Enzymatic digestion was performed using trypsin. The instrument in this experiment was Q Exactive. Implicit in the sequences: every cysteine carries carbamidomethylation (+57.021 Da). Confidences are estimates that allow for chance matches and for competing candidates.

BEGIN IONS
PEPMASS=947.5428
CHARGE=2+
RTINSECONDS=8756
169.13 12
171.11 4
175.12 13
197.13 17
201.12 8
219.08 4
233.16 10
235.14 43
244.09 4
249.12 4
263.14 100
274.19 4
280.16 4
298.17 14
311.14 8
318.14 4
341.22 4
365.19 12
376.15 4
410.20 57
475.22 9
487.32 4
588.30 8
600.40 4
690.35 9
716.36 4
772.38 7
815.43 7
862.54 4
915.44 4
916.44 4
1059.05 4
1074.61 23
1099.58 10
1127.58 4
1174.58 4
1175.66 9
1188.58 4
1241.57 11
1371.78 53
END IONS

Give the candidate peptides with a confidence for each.
VYFLPVTPDYVIQVLK
Conf.: confident, 99%
Other candidates: nothing close

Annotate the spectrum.
487.32 [y4]; 600.40 [y5]; 862.54 [y7]; 1074.61 [y9]; 1175.66 [y10]; 1371.78 [y12]; 263.14 [b2]; 410.20 [b3]; 235.14 [a2]; 169.13 [int PV-28]; 197.13 [int PV]; 201.12 [int VT]; 280.16 [int PVT-18]; 298.17 [int PVT]; 311.14 [int YF]; 341.22 [int VIQ]; 376.15 [int PDY]; 475.22 [int PDYV]; 588.30 [int PDYVI]; 716.36 [int PDYVIQ]

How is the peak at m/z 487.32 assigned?
Peak m/z 487.32 -> y4: the last 4 residues (QVLK), charge 1+.

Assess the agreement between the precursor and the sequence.
Error in ppm: +3.1 (calculated m/z 947.5399).